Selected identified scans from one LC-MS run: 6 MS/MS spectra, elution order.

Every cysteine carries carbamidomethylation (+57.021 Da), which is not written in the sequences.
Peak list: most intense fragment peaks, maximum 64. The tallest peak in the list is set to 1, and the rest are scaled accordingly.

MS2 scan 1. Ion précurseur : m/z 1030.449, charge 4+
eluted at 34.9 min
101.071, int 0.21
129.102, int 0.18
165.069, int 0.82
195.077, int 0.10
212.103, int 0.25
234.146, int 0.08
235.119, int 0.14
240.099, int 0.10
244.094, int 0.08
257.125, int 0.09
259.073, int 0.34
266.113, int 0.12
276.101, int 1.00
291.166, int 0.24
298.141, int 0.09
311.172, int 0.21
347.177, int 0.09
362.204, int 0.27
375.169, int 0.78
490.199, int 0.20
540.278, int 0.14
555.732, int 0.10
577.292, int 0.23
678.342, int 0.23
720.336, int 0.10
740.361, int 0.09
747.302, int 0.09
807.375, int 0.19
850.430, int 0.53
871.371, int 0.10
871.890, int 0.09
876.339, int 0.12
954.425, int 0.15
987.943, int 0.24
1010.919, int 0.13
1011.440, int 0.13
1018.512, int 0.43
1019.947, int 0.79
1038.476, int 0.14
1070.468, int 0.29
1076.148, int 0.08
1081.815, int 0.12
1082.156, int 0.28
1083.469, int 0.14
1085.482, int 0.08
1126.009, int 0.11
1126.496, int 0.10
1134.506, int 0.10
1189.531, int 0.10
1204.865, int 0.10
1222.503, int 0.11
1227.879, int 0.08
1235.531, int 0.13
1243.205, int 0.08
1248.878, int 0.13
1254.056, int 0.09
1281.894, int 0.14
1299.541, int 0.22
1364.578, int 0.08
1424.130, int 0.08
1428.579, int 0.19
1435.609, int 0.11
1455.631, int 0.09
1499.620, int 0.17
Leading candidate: M[+15.9949]QVDQEEPHVEEQQQQTPAENKAESEEM[+15.9949]ETSQAGSK - near certain, 99%
Bonds covered: 22 of 35
Measured neutral mass: 4117.767 Da
Marked peaks: y2+ at 234.146, y3+ at 291.166, y4+ at 362.204, y6+ at 577.292, y7+ at 678.342, y8+ at 807.375, y9+ at 954.425, y10+ at 1083.469, y12+ at 1299.541, y13+ at 1428.579, y14+ at 1499.620, y16++ at 871.371, y19++ at 1019.947, y20++ at 1070.468, y21++ at 1134.506, y26++ at 1455.631, y29+++ at 1081.815, y33+++ at 1248.878, y34+++ at 1281.894, b2+ at 276.101, b3+ at 375.169, b4+ at 490.199, b6+ at 747.302, b7+ at 876.339, b9++ at 555.732, b20++ at 1189.531, y1-H2O+ at 129.102, y12-CH4SO+ at 1235.531, y13-CH4SO+ at 1364.578, y14-CH4SO+ at 1435.609, y19-CH4SO++ at 987.943, y19-NH3++ at 1011.440, y20-CH4SO++ at 1038.476, y21-NH3++ at 1126.009, y23-NH3++ at 1254.056, b2-CH4SO+ at 212.103, b2-NH3+ at 259.073, b3-CH4SO+ at 311.172, a3+ at 347.177, PH internal at 235.119, DQ internal at 244.094, QQ internal at 257.125, PAE internal at 298.141, PAENK internal at 540.278, PHVEEQ internal at 720.336, imm(Q) at 101.071, y29+++ isotope at 1082.156

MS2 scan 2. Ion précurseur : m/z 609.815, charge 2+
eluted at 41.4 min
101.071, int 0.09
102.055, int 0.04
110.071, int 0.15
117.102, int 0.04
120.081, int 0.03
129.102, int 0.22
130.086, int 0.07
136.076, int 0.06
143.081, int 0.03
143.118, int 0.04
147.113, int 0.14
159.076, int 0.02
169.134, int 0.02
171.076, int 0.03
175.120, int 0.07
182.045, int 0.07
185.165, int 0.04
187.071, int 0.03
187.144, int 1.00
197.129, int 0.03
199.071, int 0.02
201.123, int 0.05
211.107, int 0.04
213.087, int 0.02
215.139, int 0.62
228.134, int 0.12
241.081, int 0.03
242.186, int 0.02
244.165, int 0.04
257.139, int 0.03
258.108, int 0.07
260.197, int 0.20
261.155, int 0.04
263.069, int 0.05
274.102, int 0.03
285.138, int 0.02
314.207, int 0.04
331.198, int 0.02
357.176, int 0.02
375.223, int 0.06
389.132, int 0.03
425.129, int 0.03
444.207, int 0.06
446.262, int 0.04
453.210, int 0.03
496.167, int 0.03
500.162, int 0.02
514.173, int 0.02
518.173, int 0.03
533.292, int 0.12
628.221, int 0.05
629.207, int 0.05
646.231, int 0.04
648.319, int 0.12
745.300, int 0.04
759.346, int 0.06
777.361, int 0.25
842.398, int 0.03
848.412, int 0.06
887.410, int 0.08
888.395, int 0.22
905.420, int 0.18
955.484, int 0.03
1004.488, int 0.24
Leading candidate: TLVQEDSADLK - near certain, 99%
Bonds covered: 9 of 10
Measured neutral mass: 1217.615 Da
Marked peaks: y1+ at 147.113, y2+ at 260.197, y3+ at 375.223, y4+ at 446.262, y5+ at 533.292, y6+ at 648.319, y7+ at 777.361, y8+ at 905.420, y8++ at 453.210, y9+ at 1004.488, b2+ at 215.139, b3+ at 314.207, y1-H2O+ at 129.102, y1-NH3+ at 130.086, y2-H2O+ at 242.186, y7-H2O+ at 759.346, y8-H2O+ at 887.410, y8-NH3+ at 888.395, y8-H2O++ at 444.207, b2-H2O+ at 197.129, a2+ at 187.144, SA internal at 159.076, AD internal at 187.071, VQ internal at 228.134, QE internal at 258.108, DSA internal at 274.102, VQE internal at 357.176, DSAD internal at 389.132, imm(Q) at 101.071, imm(E) at 102.055

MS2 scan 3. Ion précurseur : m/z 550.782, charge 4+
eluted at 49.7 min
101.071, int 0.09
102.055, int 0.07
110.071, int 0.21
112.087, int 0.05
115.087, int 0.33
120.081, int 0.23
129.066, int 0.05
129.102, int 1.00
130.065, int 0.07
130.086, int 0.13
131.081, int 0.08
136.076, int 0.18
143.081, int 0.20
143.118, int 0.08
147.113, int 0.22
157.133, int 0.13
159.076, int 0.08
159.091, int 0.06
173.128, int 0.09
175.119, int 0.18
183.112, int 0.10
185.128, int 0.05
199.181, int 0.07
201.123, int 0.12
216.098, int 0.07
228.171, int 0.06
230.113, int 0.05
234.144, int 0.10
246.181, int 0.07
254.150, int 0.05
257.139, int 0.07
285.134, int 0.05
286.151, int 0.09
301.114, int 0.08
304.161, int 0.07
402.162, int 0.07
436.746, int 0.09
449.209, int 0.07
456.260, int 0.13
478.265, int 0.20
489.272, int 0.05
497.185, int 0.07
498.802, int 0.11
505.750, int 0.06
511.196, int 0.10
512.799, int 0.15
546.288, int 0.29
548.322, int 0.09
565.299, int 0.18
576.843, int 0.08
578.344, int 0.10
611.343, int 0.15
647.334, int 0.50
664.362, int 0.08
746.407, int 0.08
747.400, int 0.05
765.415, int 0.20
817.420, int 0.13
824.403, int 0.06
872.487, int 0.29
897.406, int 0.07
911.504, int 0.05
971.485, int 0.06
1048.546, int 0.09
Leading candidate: AALSAAAAHHHNPWTVSPFSK - very likely, 90%
Bonds covered: 8 of 20
Measured neutral mass: 2199.099 Da
Marked peaks: y1+ at 147.113, y2+ at 234.144, y4+ at 478.265, y5+ at 565.299, y6+ at 664.362, y7+ at 765.415, y9+ at 1048.546, b2+ at 143.081, y1-H2O+ at 129.102, y1-NH3+ at 130.086, y6-NH3+ at 647.334, y7-H2O+ at 747.400, a2+ at 115.087, a3+ at 228.171, SAA internal at 230.113, imm(H) at 110.071, imm(F) at 120.081, imm(W) at 159.091
Likely interfering peptide: KAGIAHLYGIAGSTNVTGDQVK (4+, m/z 550.80): y2+ at 246.181, y5+ at 546.288, b6+ at 578.344, y7+ at 746.407, b9+ at 911.504

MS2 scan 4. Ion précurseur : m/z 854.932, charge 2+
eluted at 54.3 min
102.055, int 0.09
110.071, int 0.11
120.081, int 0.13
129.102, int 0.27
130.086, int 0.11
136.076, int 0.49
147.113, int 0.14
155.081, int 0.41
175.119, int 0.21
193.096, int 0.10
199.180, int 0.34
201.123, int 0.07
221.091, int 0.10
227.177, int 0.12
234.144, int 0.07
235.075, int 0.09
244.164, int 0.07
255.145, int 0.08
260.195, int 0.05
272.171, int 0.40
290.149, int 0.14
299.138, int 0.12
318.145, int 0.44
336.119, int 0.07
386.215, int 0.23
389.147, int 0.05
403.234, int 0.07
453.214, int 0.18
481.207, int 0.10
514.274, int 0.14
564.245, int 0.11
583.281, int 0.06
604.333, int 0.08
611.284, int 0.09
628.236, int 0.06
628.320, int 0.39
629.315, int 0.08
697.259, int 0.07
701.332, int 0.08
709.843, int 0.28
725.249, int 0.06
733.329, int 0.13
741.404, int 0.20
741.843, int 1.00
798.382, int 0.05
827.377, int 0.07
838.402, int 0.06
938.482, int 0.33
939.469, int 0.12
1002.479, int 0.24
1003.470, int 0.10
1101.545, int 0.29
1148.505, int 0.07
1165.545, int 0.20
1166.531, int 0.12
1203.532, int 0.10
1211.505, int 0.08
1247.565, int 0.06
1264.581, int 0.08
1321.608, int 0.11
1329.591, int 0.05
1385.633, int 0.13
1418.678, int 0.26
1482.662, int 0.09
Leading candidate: LLPGYYM[+15.9949]NLNQNPR - near certain, 99%
Bonds covered: 11 of 13
Measured neutral mass: 1707.849 Da
Marked peaks: y1+ at 175.119, y2+ at 272.171, y3+ at 386.215, y4+ at 514.274, y5+ at 628.320, y6+ at 741.404, y8+ at 1002.479, y9+ at 1165.545, y9++ at 583.281, y11+ at 1385.633, y12+ at 1482.662, y12++ at 741.843, y13++ at 798.382, b2+ at 227.177, y2-NH3+ at 255.145, y5-NH3+ at 611.284, y7-NH3+ at 838.402, y8-CH4SO+ at 938.482, y9-CH4SO+ at 1101.545, y9-NH3+ at 1148.505, y12-CH4SO+ at 1418.678, y12-CH4SO++ at 709.843, y12-NH3++ at 733.329, a2+ at 199.180, PG internal at 155.081, GY-CO internal at 193.096, GY internal at 221.091, PGY internal at 318.145, PGYY internal at 481.207, imm(Y) at 136.076

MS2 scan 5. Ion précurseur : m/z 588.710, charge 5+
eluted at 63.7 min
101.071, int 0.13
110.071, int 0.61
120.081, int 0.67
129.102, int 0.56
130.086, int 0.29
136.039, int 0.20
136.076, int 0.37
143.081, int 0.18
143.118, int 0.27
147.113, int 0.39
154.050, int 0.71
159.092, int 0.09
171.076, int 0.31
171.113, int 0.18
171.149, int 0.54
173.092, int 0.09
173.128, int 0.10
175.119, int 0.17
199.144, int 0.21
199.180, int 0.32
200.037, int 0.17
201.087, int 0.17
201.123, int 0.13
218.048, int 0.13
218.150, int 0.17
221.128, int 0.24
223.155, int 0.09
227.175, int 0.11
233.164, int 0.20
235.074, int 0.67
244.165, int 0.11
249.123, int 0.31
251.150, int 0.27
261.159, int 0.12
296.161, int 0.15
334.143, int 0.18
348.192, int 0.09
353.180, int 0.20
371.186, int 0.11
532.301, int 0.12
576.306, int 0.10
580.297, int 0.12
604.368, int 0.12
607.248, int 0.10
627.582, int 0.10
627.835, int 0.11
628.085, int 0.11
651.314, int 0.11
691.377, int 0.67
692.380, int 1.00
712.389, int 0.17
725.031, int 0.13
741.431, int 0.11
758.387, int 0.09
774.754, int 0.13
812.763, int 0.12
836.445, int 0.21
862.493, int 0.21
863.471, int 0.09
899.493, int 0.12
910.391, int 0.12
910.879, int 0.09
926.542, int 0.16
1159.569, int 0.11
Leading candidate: SM[+15.9949]VVADSVSHITQHLQHQALHSISVAK - very likely, 90%
Bonds covered: 10 of 26
Measured neutral mass: 2938.514 Da
Marked peaks: y1+ at 147.113, y2+ at 218.150, y6+ at 604.368, y7+ at 741.431, y16++ at 899.493, y19+++ at 712.389, y22+++ at 812.763, y23+++ at 836.445, b2+ at 235.074, b3+ at 334.143, y1-H2O+ at 129.102, y1-NH3+ at 130.086, y2-NH3+ at 201.123, b2-CH4SO+ at 171.076, b21-H2O++ at 1159.569, imm(Q) at 101.071, imm(H) at 110.071

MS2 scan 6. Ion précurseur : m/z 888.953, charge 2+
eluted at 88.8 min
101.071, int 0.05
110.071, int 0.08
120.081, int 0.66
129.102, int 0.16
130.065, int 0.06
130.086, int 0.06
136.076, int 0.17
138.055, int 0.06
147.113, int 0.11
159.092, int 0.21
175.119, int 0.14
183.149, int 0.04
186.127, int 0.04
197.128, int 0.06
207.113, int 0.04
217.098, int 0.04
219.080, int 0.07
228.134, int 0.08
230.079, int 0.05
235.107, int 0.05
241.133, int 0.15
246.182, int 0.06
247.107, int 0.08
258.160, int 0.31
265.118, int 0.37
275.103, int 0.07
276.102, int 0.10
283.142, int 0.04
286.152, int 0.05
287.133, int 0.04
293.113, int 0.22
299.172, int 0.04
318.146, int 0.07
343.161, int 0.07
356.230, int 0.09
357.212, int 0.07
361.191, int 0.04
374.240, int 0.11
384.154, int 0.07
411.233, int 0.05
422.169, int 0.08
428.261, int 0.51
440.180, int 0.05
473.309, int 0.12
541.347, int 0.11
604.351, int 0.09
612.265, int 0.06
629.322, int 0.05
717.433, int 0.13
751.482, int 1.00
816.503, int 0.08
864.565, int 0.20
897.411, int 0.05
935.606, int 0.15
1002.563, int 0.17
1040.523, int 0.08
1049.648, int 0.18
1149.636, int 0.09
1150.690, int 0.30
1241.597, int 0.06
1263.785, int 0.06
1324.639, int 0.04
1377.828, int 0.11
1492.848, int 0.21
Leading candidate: EYFSTFGEVLMVQVK - near certain, 99%
Bonds covered: 11 of 14
Measured neutral mass: 1775.891 Da
Marked peaks: y1+ at 147.113, y2+ at 246.182, y3+ at 374.240, y4+ at 473.309, y5+ at 604.351, y6+ at 717.433, y7+ at 816.503, y9+ at 1002.563, y10+ at 1149.636, b2+ at 293.113, b3+ at 440.180, y1-H2O+ at 129.102, y1-NH3+ at 130.086, y3-H2O+ at 356.230, y3-NH3+ at 357.212, b2-H2O+ at 275.103, b3-H2O+ at 422.169, a2+ at 265.118, imm(Q) at 101.071, imm(F) at 120.081, imm(Y) at 136.076
Likely interfering peptide: WVDGGLTNALPILPVGR (2+, m/z 889.51): y1+ at 175.119, y4+ at 428.261, y5+ at 541.347, y7+ at 751.482, y8+ at 864.565, y9+ at 935.606, y10+ at 1049.648, y11+ at 1150.690, y12+ at 1263.785, y14+ at 1377.828, y15+ at 1492.848

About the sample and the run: This one is from Homo sapiens. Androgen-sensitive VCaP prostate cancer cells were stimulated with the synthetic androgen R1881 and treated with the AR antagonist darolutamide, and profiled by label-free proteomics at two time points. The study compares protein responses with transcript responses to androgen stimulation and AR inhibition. Sample details: strain: VCaP; material: prostate cancer cell line. Proteins were digested with trypsin. Spectra were recorded on Q Exactive Plus using HCD fragmentation.